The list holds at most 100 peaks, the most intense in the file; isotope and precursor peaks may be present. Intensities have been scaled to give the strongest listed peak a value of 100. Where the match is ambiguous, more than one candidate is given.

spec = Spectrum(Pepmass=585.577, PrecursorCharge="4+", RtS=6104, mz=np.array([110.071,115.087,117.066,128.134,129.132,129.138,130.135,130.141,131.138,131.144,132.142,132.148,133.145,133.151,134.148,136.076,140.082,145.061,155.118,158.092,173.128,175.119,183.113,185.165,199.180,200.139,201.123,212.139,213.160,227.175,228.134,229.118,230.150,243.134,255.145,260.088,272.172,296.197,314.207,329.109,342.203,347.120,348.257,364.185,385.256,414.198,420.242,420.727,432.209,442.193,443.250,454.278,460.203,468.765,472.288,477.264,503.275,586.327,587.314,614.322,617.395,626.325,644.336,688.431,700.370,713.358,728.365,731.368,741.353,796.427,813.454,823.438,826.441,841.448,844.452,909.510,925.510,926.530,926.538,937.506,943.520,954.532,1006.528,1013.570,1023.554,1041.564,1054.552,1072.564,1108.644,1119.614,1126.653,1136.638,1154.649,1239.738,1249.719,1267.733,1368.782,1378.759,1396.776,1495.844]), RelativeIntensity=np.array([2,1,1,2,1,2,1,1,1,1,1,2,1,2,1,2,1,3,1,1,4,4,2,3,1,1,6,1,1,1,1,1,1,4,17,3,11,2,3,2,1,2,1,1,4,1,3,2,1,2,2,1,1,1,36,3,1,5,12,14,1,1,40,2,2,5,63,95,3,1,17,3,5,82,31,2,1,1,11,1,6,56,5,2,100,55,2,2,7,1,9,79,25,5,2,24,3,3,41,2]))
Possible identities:
  [+304.2071]-DGHNLISLLEVLSGDSLPR, near certain
PTMs: a TMTpro tag on the N-terminus
Molecular formula: C96[13C]7H172N26[15N]2O33
Calculated mass: 2338.2817 Da
Intensity explained: 95%
Cleavages seen: 18 of 18
Protein's organism: Rattus norvegicus
Order taken from the database: none
Ion assignments:
immonium H 110.07
int SG-CO 117.07
reporter ion 128.13
reporter ion 129.13
reporter ion 129.14
reporter ion 130.14
reporter ion 130.14
reporter ion 131.14
reporter ion 131.14
reporter ion 132.14
reporter ion 132.15
reporter ion 133.15
reporter ion 133.15
reporter ion 134.15
int SG 145.06
y1-NH3 158.09
int IS-CO 173.13
y1 175.12
int IS-H2O 183.11
int VL-CO 185.17
int LI-CO 199.18
int IS 201.12
int VL 213.16
int LI 227.18
y4-NH3 2+ 228.13
int EV 229.12
int LE 243.13
y2-NH3 255.15
int SGD 260.09
y2 272.17
int LIS-H2O 296.20
int LIS 314.21
int LEV 342.20
int SGDS 347.12
y3 385.26
b1 420.24
int SLLE 443.25
y4-H2O 454.28
b6-H2O 2+ 468.77
y4 472.29
b2 477.26
y5 587.31
b3 614.32
y6-H2O 626.33
y6 644.34
a4 700.37
y7-H2O 713.36
b4 728.37
y7 731.37
a5 813.45
b5-H2O 823.44
y8-H2O 826.44
b5 841.45
y8 844.45
y9-H2O 925.51
a6 926.54
b6-NH3 937.51
y9 943.52
b6 954.53
a7 1013.57
b7-H2O 1023.55
b7 1041.56
y10-H2O 1054.55
y10 1072.56
a8 1126.65
b8-H2O 1136.64
b8 1154.65
a9 1239.74
b9-H2O 1249.72
b9 1267.73
a10 1368.78
b10-H2O 1378.76
b10 1396.78
b11 1495.84

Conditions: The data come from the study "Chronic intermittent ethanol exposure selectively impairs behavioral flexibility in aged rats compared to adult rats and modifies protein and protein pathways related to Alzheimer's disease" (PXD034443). Species of origin: Rattus norvegicus. Conditions of this sample: material: hippocampus; time: aged (70 weeks old at start); tmt mix: ethanol gavage and water gavage rats; fraction: 13. Digest: trypsin. Data were collected on Q Exactive HF.